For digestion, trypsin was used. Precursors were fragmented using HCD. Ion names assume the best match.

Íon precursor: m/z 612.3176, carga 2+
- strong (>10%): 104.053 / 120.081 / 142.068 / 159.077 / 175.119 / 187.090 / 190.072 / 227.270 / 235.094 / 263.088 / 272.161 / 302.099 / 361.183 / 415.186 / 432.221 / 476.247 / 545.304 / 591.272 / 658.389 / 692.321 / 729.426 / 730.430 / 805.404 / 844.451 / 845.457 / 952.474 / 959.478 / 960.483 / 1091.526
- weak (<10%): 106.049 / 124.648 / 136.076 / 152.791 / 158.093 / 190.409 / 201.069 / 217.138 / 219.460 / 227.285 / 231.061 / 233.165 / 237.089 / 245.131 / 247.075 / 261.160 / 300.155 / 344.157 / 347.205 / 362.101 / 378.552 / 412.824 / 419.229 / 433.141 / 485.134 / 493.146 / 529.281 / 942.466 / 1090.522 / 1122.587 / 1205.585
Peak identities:
mz,ion
175.119,y1 +R
347.205,y3 +TA
476.247,y4 +E
591.272,y5 +D
692.321,y6 +T
805.404,y7 +L
952.474,y8 +F
1122.587,y10 +GL
159.077,b2 +TG
272.161,b3 +L
419.229,b4 +F
158.093,y1-NH3
120.081,F immonium
Call: TGLFLTDETAR - 50%; alternatively TGIFLTDETAR - 50%
Precursor neutral mass: 1222.621 Da